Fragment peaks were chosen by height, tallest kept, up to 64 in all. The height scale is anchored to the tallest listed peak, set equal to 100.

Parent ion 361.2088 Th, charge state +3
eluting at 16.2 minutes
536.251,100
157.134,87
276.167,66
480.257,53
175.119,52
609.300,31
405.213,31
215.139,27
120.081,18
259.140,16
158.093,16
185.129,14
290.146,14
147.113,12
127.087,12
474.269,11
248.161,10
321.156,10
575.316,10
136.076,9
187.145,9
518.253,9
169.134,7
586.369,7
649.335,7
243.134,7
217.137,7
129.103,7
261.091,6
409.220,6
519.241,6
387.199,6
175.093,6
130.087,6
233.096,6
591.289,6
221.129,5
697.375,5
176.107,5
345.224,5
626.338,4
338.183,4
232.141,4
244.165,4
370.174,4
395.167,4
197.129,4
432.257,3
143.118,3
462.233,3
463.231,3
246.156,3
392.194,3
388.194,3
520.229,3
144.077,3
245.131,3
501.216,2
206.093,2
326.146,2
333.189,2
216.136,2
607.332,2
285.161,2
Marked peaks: y1 (175.119), y4 (432.257), y5^2 (285.161), y6 (626.338), y7 (697.375), y1-17 (158.093), a2 (143.118), a3 (244.165)
ID: VATLAGHGSIR (fair, 65%); or something else (speculative, 35%)

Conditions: Organism(s): Moorella thermoacetica ATCC 39073. Sample conditions: strain: ATCC 39073. Cleavage enzyme: trypsin. The fragmentation method was HCD, and the measurements were made on Orbitrap Fusion Lumos.